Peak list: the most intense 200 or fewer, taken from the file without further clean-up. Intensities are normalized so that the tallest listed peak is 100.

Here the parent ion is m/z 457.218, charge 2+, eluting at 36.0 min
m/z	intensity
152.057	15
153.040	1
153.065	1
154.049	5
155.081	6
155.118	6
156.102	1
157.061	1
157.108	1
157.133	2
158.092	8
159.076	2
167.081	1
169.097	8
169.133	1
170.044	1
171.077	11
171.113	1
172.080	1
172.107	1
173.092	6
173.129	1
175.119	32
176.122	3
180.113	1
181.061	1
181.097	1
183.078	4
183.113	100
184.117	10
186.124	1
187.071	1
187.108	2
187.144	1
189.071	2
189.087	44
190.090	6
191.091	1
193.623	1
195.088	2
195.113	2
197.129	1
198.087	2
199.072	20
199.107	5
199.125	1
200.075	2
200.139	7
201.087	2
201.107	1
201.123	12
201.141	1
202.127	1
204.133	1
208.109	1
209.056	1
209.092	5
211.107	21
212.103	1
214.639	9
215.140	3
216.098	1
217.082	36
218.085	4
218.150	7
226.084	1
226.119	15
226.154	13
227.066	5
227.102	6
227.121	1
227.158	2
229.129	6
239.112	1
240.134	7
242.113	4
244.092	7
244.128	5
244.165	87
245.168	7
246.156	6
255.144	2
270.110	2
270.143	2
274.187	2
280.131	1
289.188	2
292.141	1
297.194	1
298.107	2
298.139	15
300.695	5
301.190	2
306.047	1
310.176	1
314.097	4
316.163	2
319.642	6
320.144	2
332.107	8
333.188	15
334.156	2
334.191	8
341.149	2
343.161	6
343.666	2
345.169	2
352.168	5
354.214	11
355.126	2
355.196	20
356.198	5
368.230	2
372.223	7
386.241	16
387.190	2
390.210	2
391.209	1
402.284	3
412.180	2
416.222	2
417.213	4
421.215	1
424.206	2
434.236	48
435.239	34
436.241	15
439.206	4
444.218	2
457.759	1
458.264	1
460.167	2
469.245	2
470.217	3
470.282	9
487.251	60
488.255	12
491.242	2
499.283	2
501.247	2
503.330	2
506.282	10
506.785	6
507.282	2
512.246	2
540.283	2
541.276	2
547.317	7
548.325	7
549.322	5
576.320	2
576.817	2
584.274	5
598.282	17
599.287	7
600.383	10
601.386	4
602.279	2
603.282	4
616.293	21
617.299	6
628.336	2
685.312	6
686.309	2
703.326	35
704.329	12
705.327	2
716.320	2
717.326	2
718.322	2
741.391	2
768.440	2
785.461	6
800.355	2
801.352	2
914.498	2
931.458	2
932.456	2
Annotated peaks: 183.11 is a2, 244.17 is y2, 487.25 is y4, 189.09 is int(SE-CO), 217.08 is int(SE), 703.33 is y6, 211.11 is b2, 616.29 is y5, 199.07 is int(SE-H2O), 355.20 is y3-NH3, 598.28 is y5-H2O, 298.14 is b3, 226.12 is int(QP), 226.15 is y2-H2O, 704.33 is y6 M+1, 488.26 is y4 M+1, 354.21 is y3-H2O, 184.12 is a2 M+1, 332.11 is int(SED), 169.10 is int(VS-H2O), 245.17 is y2 M+1, 372.22 is y3, 244.09 is int(DQ), 599.29 is y5-H2O M+1, 617.30 is y5 M+1, 190.09 is int(SE-CO) M+1, 685.31 is y6-H2O, 343.16 is y6-H2O++, 244.13 is y4++, 352.17 is y6++, 356.20 is y3-NH3 M+1, 314.10 is int(SED-H2O), 218.09 is int(SE) M+1, 187.11 is int(VS), 469.25 is y4-H2O, 343.67 is y6-H2O++ M+1, 460.17 is int(SEDQ), 200.08 is int(SE-H2O) M+1, 705.33 is y6 M+2, 270.14 is a3, 280.13 is b3-H2O, 216.10 is int(DQ-CO), 191.09 is int(SE-CO) M+2
Possible identities:
1. [Gln->pyro-Glu]-QVSEDQPK (99%)
Formula: C38H60N10O16
Calculated mass: 912.4189 Da
Share of listed intensity explained: 54%
Protein: Transketolase (tkt, Q5LSA3)
Residues: 349-356
Residues whose order the peaks leave open: Q1-V2, P7-K8

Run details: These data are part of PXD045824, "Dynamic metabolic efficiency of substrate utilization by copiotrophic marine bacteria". Species listed for the study: Alteromonas macleodii and Ruegeria pomeroyi DSS-3. Recorded for this sample: strain: DSS-3; material: cells; medium: glucose + acetate. Cleavage enzyme: trypsin. Analysis was carried out on Orbitrap Fusion.